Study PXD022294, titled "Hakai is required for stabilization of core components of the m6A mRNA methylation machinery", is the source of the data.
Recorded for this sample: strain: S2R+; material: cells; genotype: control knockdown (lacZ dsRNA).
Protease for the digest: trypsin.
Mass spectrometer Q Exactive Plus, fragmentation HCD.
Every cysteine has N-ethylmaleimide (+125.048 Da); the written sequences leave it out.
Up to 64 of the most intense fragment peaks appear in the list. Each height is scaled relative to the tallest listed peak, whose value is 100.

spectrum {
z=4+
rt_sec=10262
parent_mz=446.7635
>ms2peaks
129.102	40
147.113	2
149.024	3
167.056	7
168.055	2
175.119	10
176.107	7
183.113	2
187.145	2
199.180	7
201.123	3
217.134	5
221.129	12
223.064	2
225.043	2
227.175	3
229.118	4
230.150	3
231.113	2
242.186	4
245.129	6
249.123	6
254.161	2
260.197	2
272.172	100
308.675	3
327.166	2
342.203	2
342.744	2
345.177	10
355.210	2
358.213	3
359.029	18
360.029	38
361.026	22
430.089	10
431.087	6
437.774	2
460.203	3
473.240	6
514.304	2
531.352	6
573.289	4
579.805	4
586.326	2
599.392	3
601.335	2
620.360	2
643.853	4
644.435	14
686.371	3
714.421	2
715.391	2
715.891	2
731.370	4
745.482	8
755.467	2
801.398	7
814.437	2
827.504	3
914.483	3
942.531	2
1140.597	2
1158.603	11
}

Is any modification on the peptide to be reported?
No modification to report.

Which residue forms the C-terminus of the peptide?
Arginine, i.e. R.

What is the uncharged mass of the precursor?
1783.025 Da, from (m/z − 1.00728) × 4.

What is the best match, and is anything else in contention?
ILKPFIDLLDTKDPR (confidence 99%)

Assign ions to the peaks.
175.119: y1
199.180: a2
227.175: b2
254.161: y2-H2O
272.172: y2
308.675: y5++
327.166: DTK-H2O internal
342.203: IDL internal
345.177: DTK internal
358.213: PFI internal
460.203: DTKD internal
473.240: PFID internal
586.326: PFIDL internal
599.392: b5
715.391: y12++
715.891: y12++ 13C
731.370: y6
827.504: b7

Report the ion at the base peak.
m/z 272.172 = y2; the last 2 residues (PR), charge 1+.

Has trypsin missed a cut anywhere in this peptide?
1: after K12.

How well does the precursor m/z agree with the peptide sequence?
Taking 446.7634 as the calculated m/z, the error equals +0.3 ppm.

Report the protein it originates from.
Importin subunit alpha (Pen, P52295), residues 411 to 425.